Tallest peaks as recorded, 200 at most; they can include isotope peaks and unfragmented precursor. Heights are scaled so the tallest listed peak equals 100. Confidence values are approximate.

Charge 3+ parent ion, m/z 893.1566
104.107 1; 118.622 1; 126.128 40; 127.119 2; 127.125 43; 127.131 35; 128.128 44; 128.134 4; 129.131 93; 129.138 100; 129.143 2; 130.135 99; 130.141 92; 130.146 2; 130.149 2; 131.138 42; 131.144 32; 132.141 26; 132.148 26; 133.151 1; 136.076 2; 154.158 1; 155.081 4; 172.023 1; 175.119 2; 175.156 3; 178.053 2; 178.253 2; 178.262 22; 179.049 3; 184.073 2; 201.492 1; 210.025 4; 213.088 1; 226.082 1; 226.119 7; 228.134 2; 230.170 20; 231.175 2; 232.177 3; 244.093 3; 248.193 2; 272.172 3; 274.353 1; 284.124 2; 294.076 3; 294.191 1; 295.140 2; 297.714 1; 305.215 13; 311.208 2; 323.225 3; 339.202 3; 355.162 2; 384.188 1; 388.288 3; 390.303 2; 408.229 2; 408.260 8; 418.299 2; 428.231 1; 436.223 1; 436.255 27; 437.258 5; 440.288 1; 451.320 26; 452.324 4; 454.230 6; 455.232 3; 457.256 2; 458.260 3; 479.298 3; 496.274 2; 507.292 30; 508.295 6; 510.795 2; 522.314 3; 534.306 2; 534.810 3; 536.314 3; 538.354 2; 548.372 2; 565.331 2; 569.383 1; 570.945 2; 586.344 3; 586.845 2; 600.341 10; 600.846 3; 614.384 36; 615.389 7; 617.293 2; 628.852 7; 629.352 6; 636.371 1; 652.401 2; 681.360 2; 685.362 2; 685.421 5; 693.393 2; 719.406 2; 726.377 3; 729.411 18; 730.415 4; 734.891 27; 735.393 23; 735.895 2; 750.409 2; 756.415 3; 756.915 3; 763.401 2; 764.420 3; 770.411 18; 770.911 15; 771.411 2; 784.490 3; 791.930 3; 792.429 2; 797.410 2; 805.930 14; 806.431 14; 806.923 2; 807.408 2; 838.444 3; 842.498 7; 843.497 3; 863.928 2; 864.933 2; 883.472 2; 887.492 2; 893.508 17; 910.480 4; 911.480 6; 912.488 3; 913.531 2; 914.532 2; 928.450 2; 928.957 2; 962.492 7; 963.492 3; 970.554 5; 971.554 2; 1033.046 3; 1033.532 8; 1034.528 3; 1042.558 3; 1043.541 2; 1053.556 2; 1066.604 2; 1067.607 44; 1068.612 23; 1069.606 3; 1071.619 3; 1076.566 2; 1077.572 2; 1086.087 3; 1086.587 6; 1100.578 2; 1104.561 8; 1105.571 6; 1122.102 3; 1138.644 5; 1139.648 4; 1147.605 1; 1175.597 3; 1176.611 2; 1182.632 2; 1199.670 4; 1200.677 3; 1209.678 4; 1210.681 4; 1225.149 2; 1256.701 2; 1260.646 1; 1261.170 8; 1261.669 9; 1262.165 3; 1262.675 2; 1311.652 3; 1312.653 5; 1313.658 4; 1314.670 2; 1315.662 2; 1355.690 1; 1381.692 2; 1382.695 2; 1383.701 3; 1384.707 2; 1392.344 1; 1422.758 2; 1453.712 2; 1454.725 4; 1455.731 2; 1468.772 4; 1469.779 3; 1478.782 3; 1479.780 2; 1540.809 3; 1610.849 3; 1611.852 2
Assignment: unidentified
Neutral mass: 2676.448 Da

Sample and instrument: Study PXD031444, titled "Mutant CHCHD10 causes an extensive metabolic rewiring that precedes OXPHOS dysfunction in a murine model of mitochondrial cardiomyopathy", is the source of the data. Biological source: Mus musculus. Experimental condition: material: heart. The peptides result from digestion with trypsin. Tandem mass spectra were obtained on Orbitrap Fusion Lumos by means of HCD fragmentation.